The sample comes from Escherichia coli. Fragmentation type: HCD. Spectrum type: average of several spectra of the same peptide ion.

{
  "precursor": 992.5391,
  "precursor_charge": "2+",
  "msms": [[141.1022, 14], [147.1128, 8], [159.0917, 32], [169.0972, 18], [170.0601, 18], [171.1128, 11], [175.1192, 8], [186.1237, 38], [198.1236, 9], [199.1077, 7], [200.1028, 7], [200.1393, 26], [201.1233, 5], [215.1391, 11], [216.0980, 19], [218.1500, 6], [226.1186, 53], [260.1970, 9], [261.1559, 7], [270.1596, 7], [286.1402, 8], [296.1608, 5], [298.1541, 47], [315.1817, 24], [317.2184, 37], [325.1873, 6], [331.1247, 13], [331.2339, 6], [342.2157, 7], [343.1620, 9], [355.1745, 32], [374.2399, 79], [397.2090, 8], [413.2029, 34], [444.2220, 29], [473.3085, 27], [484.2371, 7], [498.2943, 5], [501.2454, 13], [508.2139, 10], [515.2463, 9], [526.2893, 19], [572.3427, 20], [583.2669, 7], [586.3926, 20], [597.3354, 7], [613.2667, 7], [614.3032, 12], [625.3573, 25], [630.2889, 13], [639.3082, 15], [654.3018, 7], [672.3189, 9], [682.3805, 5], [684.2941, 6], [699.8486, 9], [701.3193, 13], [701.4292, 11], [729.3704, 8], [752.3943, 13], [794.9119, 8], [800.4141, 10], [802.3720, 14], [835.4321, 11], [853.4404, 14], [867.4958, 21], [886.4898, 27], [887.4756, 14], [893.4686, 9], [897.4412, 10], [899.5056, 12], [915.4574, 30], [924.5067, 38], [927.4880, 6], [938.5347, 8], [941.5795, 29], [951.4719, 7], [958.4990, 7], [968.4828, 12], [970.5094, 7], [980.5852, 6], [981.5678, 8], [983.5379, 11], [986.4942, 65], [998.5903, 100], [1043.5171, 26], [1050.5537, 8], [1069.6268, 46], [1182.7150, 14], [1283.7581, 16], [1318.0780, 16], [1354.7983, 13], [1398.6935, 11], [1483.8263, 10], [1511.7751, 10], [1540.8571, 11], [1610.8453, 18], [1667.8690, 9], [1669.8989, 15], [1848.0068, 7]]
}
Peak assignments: y1 at 147.1128, y3 at 317.2184, y4 at 374.2399, y5 at 473.3085, y9 at 941.5795, y10 at 1069.6268, y17^2+ at 886.4898, b4 at 413.2029, b9 at 915.4574, b10 at 1043.5171, b14 at 1511.7751, b15 at 1610.8453, b16 at 1667.8690, b9-18 at 897.4412, precursor-18^2+ at 983.5379
Putative IDs:
1. Q(pyro)TSLDAKTSQINIQVGAVK: 65%
2. Q(pyro)TSLDAKTSQINQIVGAVK: 20%
The peaks leave doubt about the order of one residue pair.